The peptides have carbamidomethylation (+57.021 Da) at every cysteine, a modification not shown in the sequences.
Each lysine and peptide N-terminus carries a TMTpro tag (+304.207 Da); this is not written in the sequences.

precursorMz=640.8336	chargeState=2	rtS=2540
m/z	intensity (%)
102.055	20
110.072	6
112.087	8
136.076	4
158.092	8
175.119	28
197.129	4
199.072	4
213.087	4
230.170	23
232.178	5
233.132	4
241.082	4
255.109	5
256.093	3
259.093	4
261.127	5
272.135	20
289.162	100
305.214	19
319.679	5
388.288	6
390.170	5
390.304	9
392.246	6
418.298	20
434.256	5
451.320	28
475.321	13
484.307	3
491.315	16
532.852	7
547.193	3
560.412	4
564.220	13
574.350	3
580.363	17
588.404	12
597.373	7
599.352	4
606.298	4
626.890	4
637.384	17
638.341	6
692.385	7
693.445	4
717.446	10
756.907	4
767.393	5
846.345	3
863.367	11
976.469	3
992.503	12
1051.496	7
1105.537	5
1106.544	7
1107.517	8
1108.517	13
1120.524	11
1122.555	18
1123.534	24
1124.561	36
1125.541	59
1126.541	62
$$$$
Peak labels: 175.119 is y1, 289.162 is y2, 564.220 is y4, 863.367 is y7, 418.298 is b1, 475.321 is b2, 588.404 is b3, 717.446 is b4, 992.503 is b6, 1106.544 is b7, 158.092 is y1-NH3, 272.135 is y2-NH3, 547.193 is y4-NH3, 846.345 is y7-NH3, 390.304 is a1, 560.412 is a3, 102.055 is imm. E, 112.087 is imm. R-NH3, 305.214 is whole tag
Best match: LGLECDNR [99%]
Modifications: only the fixed ones | Intensity explained: 40% | Backbone bonds with an ion: 6 of 7 | Observed mass: 1279.653 Da | Order taken from the database: C5-D6

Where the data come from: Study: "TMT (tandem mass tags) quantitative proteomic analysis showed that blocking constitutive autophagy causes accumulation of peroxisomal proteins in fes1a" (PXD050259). The biological source of the sample is Arabidopsis thaliana. The sample: material: seedlings; medium: MS solid medium. Protease: trypsin. How were the spectra acquired? On Q Exactive HF, using HCD.